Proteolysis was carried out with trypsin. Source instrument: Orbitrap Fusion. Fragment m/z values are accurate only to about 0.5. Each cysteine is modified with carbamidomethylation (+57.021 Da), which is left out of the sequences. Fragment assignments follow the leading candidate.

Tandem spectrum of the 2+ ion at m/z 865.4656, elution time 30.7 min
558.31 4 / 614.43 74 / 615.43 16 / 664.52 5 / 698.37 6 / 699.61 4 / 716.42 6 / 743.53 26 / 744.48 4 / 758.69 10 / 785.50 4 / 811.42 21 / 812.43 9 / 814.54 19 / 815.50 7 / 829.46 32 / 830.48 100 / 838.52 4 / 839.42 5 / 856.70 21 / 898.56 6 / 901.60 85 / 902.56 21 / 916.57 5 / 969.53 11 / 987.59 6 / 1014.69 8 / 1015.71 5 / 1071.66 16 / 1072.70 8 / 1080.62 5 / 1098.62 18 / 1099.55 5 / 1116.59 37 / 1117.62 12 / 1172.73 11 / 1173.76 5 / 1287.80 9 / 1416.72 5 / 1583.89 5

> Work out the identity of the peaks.
y6 (614.43), y7 (743.53), y8 (814.54), y9 (901.60), y10 (1014.69), y11 (1071.66), y12 (1172.73), y13 (1287.80), y14 (1416.72), y15²⁺ (758.69), b5 (558.31), b7 (716.42), b8 (829.46), b9 (916.57), b10 (987.59), b11 (1116.59), b16 (1583.89), b7-H2O (698.37), b8-H2O (811.42), b9-H2O (898.56), b10-H2O (969.53), b11-H2O (1098.62), prec-H2O²⁺ (856.70), y6 M+1 (615.43), y7 M+1 (744.48), b8-H2O M+1 (812.43), y8 M+1 (815.50), y9 M+1 (902.56), y10 M+1 (1015.71), y11 M+1 (1072.70), b11-H2O M+1 (1099.55), b11 M+1 (1117.62), y12 M+1 (1173.76)

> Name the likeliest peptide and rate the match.
ITVEDTGISAEPGSLLK
Match probability: 0.99
Next best: nothing close

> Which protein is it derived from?
UDP-N-acetylenolpyruvoylglucosamine reductase (murB, A0AAC9QVK2), residues 92 to 108.

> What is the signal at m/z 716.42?
The ion b7 accounts for m/z 716.42: the first 7 residues (ITVEDTG), charge 1+.

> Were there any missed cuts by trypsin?
Zero missed sites.

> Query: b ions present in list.
b5, b7, b8, b9, b10, b11 and b16.